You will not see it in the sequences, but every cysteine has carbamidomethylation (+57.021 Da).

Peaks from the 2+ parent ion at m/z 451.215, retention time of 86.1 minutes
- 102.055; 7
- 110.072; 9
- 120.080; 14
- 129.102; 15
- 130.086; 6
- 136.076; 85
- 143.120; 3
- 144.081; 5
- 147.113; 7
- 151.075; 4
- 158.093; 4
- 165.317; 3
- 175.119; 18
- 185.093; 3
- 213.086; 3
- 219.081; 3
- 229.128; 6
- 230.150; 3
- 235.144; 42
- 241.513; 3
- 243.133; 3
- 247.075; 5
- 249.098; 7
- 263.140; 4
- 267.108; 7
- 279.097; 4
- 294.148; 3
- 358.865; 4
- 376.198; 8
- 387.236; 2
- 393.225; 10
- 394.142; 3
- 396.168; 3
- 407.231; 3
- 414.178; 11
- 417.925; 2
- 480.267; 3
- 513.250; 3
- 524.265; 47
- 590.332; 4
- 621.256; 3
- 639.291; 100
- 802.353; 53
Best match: VYDMFAR, very strong, 99%
Modified residues: none
Chemical formula: C41H60N10O11S
Explained intensity: 76%
Cleavages seen: 5 of 6
Source protein: Peroxisomal catalase A (CTA1, P15202)
Location: 482-488
Species: Saccharomyces cerevisiae
Order not shown by the fragments: F5-A6
Fragment ions: y5 = 639.291 | imm. Y = 136.076 | y6 = 802.353 | y4 = 524.265 | a2 = 235.144 | y1 = 175.119 | imm. F = 120.080 | y3 = 393.225 | y3-NH3 = 376.198 | y2-NH3 = 229.128 | int. DM = 247.075 | y1-NH3 = 158.093 | int. YD = 279.097 | b2 = 263.140 | int. DMF = 394.142 | int. DM-CO = 219.081

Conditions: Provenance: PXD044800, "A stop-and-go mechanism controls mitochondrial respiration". The specimen is from Saccharomyces cerevisiae. Conditions of this sample: material: mitochondria. The peptides result from digestion with trypsin. MS/MS acquired on Orbitrap Exploris 480.